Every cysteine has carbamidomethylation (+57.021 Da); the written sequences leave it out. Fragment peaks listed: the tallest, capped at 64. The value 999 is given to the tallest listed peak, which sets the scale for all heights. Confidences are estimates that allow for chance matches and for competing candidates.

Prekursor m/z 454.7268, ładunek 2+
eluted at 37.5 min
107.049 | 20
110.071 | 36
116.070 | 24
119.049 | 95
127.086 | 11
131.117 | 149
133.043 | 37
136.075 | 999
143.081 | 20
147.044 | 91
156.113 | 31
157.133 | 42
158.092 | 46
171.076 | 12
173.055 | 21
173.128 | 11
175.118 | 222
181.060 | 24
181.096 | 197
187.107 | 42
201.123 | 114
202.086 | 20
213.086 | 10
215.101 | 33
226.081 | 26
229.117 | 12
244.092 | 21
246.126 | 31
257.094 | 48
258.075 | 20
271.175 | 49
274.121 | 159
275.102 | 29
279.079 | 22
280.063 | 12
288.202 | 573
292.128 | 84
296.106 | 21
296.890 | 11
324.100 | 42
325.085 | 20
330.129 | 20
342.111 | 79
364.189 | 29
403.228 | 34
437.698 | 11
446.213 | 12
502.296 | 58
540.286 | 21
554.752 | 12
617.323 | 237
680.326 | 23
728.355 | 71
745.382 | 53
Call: YQDVDIR [0.99]
Calculated monoisotopic mass: 907.4399 Da
Bond coverage: 6 of 6
Protein match: Small ribosomal subunit protein uS9 (bma-rps-16, A0A0J9XMG4)
Protein positions: 60-66
Ions assigned:
107.049 | 20 "?"
110.071 | 36 "?"
116.070 | 24 "?"
119.049 | 95 "?"
127.086 | 11 "?"
131.117 | 149 "?"
133.043 | 37 "?"
136.075 | 999 "imm Y"
143.081 | 20 "?"
147.044 | 91 "?"
156.113 | 31 "?"
157.133 | 42 "?"
158.092 | 46 "y(1)-NH3+"
171.076 | 12 "?"
173.055 | 21 "?"
173.128 | 11 "?"
175.118 | 222 "y(1)+"
181.060 | 24 "?"
181.096 | 197 "?"
187.107 | 42 "int(DV-CO)"
201.123 | 114 "int(DI-CO)"
202.086 | 20 "?"
213.086 | 10 "?"
215.101 | 33 "int(DV)"
226.081 | 26 "?"
229.117 | 12 "int(DI)"
244.092 | 21 "int(QD)"
246.126 | 31 "?"
257.094 | 48 "?"
258.075 | 20 "?"
271.175 | 49 "y(2)-NH3+"
274.121 | 159 "b(2)-H2O+"
275.102 | 29 "b(2)-NH3+"
279.079 | 22 "?"
280.063 | 12 "?"
288.202 | 573 "y(2)+"
292.128 | 84 "b(2)+"
296.106 | 21 "?"
296.890 | 11 "?"
324.100 | 42 "?"
325.085 | 20 "?"
330.129 | 20 "int(DVD)"
342.111 | 79 "?"
364.189 | 29 "y(6)-H2O++"
403.228 | 34 "y(3)+"
437.698 | 11 "?"
446.213 | 12 "precursor-NH3++"
502.296 | 58 "y(4)+"
540.286 | 21 "?"
554.752 | 12 "?"
617.323 | 237 "y(5)+"
680.326 | 23 "?"
728.355 | 71 "y(6)-NH3+"
745.382 | 53 "y(6)+"

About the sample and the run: The analysed material came from Brugia malayi. Experimental condition: material: whole worms; time: adult female; treatment: PNGase F deglycosylation in 18O water; extract: total tryptic peptides (no enrichment). Cleaved with trypsin. Instrument and fragmentation method: Q Exactive, HCD.